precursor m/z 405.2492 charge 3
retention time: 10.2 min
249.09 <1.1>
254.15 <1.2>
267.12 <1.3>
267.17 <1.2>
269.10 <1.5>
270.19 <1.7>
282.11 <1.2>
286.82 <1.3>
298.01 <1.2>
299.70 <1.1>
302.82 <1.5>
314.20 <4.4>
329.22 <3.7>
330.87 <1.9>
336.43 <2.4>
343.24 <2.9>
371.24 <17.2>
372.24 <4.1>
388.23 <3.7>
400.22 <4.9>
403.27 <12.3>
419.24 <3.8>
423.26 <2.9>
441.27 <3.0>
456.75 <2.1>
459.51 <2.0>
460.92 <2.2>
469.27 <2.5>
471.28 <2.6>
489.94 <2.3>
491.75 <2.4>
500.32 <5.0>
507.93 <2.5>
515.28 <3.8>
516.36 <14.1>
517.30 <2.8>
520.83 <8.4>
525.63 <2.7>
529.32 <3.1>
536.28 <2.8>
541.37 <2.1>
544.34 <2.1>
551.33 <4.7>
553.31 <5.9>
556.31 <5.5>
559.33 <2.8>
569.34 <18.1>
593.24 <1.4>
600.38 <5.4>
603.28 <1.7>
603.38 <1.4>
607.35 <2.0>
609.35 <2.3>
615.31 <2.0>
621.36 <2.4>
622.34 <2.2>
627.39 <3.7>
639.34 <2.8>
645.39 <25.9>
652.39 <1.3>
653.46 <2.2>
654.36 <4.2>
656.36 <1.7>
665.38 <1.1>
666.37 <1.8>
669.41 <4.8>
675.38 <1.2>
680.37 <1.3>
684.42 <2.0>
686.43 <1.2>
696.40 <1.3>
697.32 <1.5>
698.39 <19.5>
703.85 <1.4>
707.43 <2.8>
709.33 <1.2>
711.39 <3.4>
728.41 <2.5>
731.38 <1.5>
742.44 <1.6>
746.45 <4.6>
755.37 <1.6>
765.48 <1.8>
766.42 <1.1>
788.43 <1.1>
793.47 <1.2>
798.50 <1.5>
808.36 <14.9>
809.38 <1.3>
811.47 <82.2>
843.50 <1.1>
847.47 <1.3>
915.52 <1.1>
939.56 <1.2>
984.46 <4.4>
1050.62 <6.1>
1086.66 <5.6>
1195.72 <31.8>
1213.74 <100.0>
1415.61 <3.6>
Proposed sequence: RLTPTELKQK
ID confidence: 0.99
Modifications: none | Chemical formula: C53H96N16O16 | Theoretical neutral mass: 1212.7190 Da | Precursor mass error: +5.6 ppm | Backbone bonds with an ion: 8 of 9 | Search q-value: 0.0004 | Measured neutral mass: 1212.726 Da
Peaks accounted for: p = 1213.74, b7 = 811.47, y5 = 645.39, b6 = 698.39, b5 = 569.34, b3 = 371.24, y4 = 516.36, y3 = 403.27, b9-NH3 = 1050.62, b5-H2O = 551.33, y6 = 746.45, y5-H2O²⁺ = 314.20, y5-H2O = 627.39, y9²⁺ = 529.32, b2 = 270.19, b6-H2O = 680.37, b8 = 939.56, b7-H2O = 793.47, y7 = 843.50

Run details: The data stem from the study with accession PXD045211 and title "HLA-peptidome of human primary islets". The sample comes from Homo sapiens. The sample: material: pancreatic islets; clinical group: non-diabetic donor; treatment: none (untreated); extract: HLA class I-bound peptides (W6/32 immunoprecipitation). The peptides were analyzed without enzymatic digestion. Run on timsTOF SCP.